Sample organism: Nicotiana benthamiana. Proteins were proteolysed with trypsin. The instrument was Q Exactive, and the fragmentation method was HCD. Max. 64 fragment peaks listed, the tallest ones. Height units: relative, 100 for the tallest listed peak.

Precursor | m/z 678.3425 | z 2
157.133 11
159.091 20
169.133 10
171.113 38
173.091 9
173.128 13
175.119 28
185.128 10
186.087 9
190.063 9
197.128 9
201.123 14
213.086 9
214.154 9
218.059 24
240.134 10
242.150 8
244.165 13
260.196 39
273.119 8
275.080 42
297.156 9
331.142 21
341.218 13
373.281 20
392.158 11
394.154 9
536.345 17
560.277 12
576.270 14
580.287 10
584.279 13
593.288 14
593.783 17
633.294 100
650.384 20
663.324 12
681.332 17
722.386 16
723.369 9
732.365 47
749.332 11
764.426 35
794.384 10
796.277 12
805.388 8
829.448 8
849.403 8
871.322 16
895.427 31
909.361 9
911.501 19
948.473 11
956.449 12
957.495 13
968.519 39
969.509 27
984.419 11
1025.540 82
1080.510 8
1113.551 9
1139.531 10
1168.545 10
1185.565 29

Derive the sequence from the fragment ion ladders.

The precursor is at m/z 678.3425, its charge is 2+, and its neutral mass is 1354.670 Da.

y series, C-terminal end first, starting from the mass of water plus a proton (19.018):
y2 260.196: +241.178 = perhaps K + L/I (order unknown)
y3 373.281: +113.085 = L/I
y4 536.345: +163.064 = Y
y5 650.384: +114.039 = N
y6 764.426: +114.042 = N
y7 911.501: +147.075 = F
y8 968.519: +57.018 = G
y9 1025.540: +57.021 = G
y10 1185.565: +160.025 = C(+57.02)
Final y -> MH+: 170.11 = perhaps A + V, or G + L/I (order unknown)

In the b series, reading runs from the N-terminus and begins at a proton (1.007):
b2 171.113: +170.106 = perhaps A + V, or G + L/I (order unknown)
b3 331.142: +160.029 = C(+57.02)

Sequence with mass gaps: [gap 170.106]C(cam)GGFNNYL[gap 241.178]. Any L could be I.

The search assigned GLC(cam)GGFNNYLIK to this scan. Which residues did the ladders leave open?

The gap of 170.106 is GL, calculated 170.106.
The gap of 241.178 is IK, calculated 241.179.
Total: 1354.670 Da calculated, 1354.670 Da from the precursor.

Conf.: 99%
Explained peaks: 171.113 b(2), 260.196 y(2), 275.080 int(C(cam)GG), 331.142 b(3), 373.281 y(3), 392.158 int(NNY), 536.345 y(4), 593.288 y(10)^2, 650.384 y(5), 764.426 y(6), 911.501 y(7), 968.519 y(8), 1025.540 y(9), 1168.545 y(10)-NH3, 1185.565 y(10)